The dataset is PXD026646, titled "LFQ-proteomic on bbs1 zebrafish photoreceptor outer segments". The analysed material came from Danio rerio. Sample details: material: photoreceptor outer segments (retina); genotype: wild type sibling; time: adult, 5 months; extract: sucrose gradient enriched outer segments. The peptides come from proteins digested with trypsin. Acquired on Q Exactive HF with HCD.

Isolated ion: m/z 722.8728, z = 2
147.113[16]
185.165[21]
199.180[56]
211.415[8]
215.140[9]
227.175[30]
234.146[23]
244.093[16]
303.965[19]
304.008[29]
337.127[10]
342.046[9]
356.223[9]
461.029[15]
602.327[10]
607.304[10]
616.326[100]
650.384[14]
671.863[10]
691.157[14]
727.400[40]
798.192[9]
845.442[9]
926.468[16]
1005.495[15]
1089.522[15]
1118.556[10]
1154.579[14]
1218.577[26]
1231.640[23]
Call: ILEYM[+15.9949]EGFLVSK
Certainty: 99%
PTMs: oxidation on M5
Formula: C67H105N13O20S
Cleavages seen: 6 of 11
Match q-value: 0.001
Protein match: Acetylserotonin O-methyltransferase (asmt, A0A8M3B5X1)
Stretches of unproven order: M5-E6, G7-V10
Peak assignments:
* 147.113 = y1
* 234.146 = y2
* 650.384 = y6
* 926.468 = y8
* 1089.522 = y9
* 1218.577 = y10
* 227.175 = b2
* 356.223 = b3
* 1154.579 = y10-CH4SO
* 199.180 = a2